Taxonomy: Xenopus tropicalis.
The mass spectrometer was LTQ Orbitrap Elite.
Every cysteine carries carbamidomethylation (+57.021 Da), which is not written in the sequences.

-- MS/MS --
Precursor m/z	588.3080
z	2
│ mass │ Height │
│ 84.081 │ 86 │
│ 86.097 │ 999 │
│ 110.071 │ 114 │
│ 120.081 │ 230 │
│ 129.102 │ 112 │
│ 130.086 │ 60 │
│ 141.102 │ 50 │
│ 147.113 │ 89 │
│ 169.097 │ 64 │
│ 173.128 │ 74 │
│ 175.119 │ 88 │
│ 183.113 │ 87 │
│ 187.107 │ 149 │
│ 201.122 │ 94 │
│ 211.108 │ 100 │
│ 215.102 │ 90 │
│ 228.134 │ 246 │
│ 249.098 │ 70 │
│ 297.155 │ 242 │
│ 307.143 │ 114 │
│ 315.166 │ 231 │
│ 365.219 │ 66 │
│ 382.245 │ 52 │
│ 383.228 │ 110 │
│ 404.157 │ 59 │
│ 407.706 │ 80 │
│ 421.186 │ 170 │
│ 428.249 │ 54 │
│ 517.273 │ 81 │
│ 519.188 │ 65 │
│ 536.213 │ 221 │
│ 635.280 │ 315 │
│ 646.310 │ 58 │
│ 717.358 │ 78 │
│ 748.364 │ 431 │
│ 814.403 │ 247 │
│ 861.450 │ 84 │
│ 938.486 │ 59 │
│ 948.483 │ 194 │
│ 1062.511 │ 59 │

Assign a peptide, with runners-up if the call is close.
INSIIVDNCK
P(correct): 99%

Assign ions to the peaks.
{"K-NH3 immonium": 84.081, "L/I immonium": 86.097, "y1-H2O+": 129.102, "y1-NH3+": 130.086, "y1+": 147.113, "internal SI-CO": 173.128, "internal SI-H2O": 183.113, "internal VD-CO": 187.107, "internal SI": 201.122, "b2-NH3+": 211.108, "internal VD": 215.102, "b2+": 228.134, "b3-H2O+": 297.155, "y2+": 307.143, "b3+": 315.166, "y3-NH3+": 404.157, "y3+": 421.186, "b4+": 428.249, "y4-NH3+": 519.188, "y4+": 536.213, "y5+": 635.280, "y6+": 748.364, "y7+": 861.450, "y8+": 948.483}

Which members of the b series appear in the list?
b2, b3 and b4.